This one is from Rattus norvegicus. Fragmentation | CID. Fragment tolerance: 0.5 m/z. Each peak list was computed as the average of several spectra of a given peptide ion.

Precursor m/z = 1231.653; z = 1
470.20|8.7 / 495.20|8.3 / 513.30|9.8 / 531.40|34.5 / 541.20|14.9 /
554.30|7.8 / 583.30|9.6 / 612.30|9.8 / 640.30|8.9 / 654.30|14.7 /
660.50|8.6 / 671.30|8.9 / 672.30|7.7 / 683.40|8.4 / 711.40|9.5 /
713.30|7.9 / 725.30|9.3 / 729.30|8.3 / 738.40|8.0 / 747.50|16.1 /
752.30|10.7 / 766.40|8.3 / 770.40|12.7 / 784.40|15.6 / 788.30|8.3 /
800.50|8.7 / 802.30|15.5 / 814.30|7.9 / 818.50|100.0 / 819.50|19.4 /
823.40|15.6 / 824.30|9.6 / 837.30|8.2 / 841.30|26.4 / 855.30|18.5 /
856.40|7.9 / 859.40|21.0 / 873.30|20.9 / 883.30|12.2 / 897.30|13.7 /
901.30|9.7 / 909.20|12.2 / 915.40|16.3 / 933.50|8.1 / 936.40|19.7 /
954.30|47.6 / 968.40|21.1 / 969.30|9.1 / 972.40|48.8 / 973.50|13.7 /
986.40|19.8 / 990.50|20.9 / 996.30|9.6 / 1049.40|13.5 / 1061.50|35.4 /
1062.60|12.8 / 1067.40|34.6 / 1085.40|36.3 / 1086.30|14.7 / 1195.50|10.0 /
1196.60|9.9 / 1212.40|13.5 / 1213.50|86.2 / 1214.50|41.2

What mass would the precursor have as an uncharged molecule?
Using (m/z − 1.00728) × 1, the mass is 1230.646 Da.

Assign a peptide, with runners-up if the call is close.
AVAGDASESALLK
P(correct): 0.99

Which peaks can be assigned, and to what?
{"y5-H2O": 513.30, "y5": 531.40, "b7-H2O": 554.30, "b8-H2O": 683.40, "y7": 747.50, "b9-H2O": 770.40, "b9": 788.30, "y8-H2O": 800.50, "y8": 818.50, "y8 iso1": 819.50, "b10-H2O": 841.30, "b10": 859.40, "y9": 933.50, "b11": 972.40, "b11 iso1": 973.50, "y10": 990.50, "y11": 1061.50, "y11 iso1": 1062.60, "b12-H2O": 1067.40, "precursor-H2O": 1213.50}

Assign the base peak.
The peak at m/z 818.50 is assigned to y8, which represents the last 8 residues (ASESALLK), charge 1+.

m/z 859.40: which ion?
m/z 859.40 is labelled b10, which refers to the first 10 residues (AVAGDASESA), charge 1+.

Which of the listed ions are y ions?
y5, y7, y8, y9, y10 and y11.